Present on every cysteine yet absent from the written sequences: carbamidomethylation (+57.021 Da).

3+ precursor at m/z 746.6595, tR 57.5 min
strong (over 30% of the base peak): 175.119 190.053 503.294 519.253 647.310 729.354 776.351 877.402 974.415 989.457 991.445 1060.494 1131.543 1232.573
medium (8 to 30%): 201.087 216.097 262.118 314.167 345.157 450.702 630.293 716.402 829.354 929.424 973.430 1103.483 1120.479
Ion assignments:
y(1)	175.119
y(4)	519.253
y(5)	647.310
y(6)	776.351
y(7)	877.402
y(8)	991.445
y(9)	1120.479
b(1)	190.053
y(8)-H2O	973.430
y(8)-NH3	974.415
b(7)-H2O	829.354
b(8)-H2O++	450.702
internal AE	201.087
internal NT	216.097
Candidates:
* (ac)-M(ox)KPAMETAAEENTEQSQER (75%)
* (ac)-MKPAM(ox)ETAAEENTEQSQER (25%)
Localization is not certain.
Source protein: Neuronal membrane glycoprotein M6-b (Gpm6b, P35803) | Organism: Mus musculus | Neutral mass: 2236.957 Da

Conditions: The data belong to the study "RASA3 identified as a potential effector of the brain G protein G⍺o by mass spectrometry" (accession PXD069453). The biological material was derived from Mus musculus. Experimental condition: material: whole brain lysate immunoprecipitate; treatment: anti-Gαo IP, GDP; dose: 100 µM nucleotide; extract: gel plug in-gel tryptic digest. The protease used was trypsin. The mass spectrometer used for acquisition was Q Exactive Plus.